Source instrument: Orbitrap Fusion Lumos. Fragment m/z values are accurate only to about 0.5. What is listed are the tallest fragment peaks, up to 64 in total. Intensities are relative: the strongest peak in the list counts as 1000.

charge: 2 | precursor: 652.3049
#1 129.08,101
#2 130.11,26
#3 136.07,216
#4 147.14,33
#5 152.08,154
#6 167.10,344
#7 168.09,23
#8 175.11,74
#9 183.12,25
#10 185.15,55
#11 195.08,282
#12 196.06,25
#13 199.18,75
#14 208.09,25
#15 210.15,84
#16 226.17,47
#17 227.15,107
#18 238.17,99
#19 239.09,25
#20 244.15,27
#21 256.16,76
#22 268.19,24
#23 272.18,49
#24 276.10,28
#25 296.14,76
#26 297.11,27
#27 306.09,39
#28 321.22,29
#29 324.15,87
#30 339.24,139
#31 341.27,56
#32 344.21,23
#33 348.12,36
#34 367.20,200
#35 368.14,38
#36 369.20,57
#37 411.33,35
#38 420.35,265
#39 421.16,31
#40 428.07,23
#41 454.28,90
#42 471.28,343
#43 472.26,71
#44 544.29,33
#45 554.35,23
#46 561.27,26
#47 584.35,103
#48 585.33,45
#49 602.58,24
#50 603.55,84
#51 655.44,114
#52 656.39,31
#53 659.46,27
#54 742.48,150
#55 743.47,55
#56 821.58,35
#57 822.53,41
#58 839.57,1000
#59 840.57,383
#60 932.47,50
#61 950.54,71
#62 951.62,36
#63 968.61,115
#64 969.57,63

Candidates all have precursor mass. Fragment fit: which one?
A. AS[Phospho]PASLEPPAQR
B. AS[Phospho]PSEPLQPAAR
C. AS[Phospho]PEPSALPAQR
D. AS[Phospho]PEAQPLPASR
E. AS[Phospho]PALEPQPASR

Option C: AS[Phospho]PEPSALPAQR. The number of matched b and y ions is 4 for A, 4 for B, 9 for C, 5 for D and 4 for E.

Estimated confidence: 99%
Peak labels: [(175.11, "y1+"), (238.17, "b3-H3PO4+"), (239.09, "b2+"), (367.20, "b4-H3PO4+"), (368.14, "b4-H3PO4+ isotope"), (420.35, "y8++"), (454.28, "y4-NH3+"), (471.28, "y4+"), (472.26, "y4+ isotope"), (544.29, "b5-H2O+"), (584.35, "y5+"), (585.33, "y5+ isotope"), (603.55, "p-H3PO4++"), (655.44, "y6+"), (656.39, "y6+ isotope"), (742.48, "y7+"), (743.47, "y7+ isotope"), (821.58, "y8-H2O+"), (822.53, "y8-NH3+"), (839.57, "y8+"), (840.57, "y8+ isotope"), (950.54, "y9-H2O+"), (968.61, "y9+"), (969.57, "y9+ isotope")]